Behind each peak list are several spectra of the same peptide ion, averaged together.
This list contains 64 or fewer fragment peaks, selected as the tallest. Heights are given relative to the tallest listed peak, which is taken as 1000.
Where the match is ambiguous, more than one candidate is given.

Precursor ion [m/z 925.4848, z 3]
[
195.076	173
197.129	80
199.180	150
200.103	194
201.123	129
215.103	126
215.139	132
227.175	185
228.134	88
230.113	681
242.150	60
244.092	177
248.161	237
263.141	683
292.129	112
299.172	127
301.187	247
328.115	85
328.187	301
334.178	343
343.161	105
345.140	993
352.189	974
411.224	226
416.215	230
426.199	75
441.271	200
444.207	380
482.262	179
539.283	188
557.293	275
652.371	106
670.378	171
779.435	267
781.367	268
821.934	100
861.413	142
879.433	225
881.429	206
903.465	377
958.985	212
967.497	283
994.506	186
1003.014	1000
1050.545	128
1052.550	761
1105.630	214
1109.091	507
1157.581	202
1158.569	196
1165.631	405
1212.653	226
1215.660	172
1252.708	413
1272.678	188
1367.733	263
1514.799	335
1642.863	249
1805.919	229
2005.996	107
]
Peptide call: TQDVLLVAQ[Deamidated]YQFDFGLRPSIAYTK (99%)
Mods: deamidation on Q9; Calculated mass: 2773.4327 Da; Explained intensity: 52%; Bonds covered: 16 of 23; Protein: Outer membrane porin F (ompF, P02931); Protein positions: 276-299; Organism: Escherichia coli; Residues the ladder does not order: T1-Q2, A8-Q9, G15-R17, P18-I20, T23-K24
Fragment assignments: y2 248.16 | y3 411.22 | y4 482.26 | y7 779.44 | y10 1105.63 | y11 1252.71 | y12 1367.73 | y13 1514.80 | y14 1642.86 | y14^2 821.93 | y15 1805.92 | y15^2 903.47 | y17 2006.00 | y21^2 1215.66 | b2 230.11 | b3 345.14 | b4 444.21 | b5 557.29 | b6 670.38 | y16-18^2 958.99 | y17-18^2 994.51 | b3-17 328.12 | b4-18 426.20 | b5-18 539.28 | b6-18 652.37 | a4 416.22 | int(LL-28) 199.18 | int(SI) 201.12 | int(DV) 215.10 | int(LL) 227.18 | int(QD) 244.09 | int(YQ) 292.13 | int(DVL) 328.19 | int(QDV) 343.16 | int(DVLL) 441.27

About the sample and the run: The sample derives from Escherichia coli. The technique used to fragment the peptides was HCD.